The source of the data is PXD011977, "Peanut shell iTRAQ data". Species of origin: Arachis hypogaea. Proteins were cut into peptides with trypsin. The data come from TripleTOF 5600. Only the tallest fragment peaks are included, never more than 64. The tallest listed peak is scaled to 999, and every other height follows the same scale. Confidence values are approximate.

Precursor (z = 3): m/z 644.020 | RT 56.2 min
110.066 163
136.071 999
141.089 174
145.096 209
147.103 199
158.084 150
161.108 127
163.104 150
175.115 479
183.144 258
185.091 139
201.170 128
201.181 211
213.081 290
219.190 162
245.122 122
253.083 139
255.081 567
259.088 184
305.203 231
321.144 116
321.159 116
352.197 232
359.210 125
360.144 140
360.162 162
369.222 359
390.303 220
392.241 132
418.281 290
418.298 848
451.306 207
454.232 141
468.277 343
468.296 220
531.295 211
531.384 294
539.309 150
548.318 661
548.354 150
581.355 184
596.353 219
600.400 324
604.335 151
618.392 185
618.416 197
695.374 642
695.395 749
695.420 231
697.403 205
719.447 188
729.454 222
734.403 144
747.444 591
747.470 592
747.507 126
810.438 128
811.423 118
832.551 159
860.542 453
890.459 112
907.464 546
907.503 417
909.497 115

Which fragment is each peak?
ion	m/z
y4	548.318
y5	695.395
y7	907.464
y7²⁺	454.232
b1	418.298
b2	531.384
b3	618.416
b4	747.444
b5	860.542
y2-NH3	321.159
y4-NH3	531.295
b3-H2O	600.400
b4-H2O	729.454
a1	390.303
a5	832.551

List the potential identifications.
(itraq8)-ILSELYPDFPIYR
Reliability: secure, 99%
Lower-ranked matches: none found

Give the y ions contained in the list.
y4, y5 and y7.

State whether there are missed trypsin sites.
Count: 0.

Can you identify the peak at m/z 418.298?
The identity of the m/z 418.298 peak is b1: the first residue (I), charge 1+.